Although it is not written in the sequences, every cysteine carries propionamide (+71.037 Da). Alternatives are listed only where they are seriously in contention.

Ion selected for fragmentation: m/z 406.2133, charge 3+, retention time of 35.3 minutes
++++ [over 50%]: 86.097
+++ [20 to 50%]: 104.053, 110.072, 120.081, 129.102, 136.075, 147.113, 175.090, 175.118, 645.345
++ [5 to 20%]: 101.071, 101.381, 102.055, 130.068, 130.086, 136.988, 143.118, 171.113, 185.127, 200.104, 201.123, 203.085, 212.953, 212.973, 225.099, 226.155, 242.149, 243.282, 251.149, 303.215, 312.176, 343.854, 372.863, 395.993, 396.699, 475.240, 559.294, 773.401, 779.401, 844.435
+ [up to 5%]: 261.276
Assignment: MAGIAQGIYHR
Certainty: high
Theoretical neutral mass: 1215.6183 Da | Share of listed intensity explained: 62% | Cleavages seen: 7 of 10 | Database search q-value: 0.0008 | Protein match: Acyl-CoA dehydrogenase family member 11 (ACAD11, Q0P5G8) | Residues: 317-327 | Taxon: Bos taurus | Precursor neutral mass: 1215.618 Da
Interpreted peaks: 175.118 is y_1, 312.176 is y_2, 475.240 is y_3, 645.345 is y_5, 773.401 is y_6, 844.435 is y_7, 203.085 is b_2, 175.090 is a_2, 143.118 is internal GI-CO, 171.113 is internal GI, 185.127 is internal IA, 200.104 is internal AQ, 242.149 is internal AGI, 86.097 is L/I immonium, 101.071 is Q immonium, 104.053 is M immonium, 110.072 is H immonium, 136.075 is Y immonium

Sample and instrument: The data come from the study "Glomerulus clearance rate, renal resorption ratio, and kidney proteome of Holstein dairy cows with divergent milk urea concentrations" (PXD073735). Sample source (organism): Bos taurus. The sample: strain: German Holstein; material: kidney cortex and medulla; medium: total mixed ration, 15% crude protein. Protein cleavage by trypsin. Acquired on Q Exactive HF.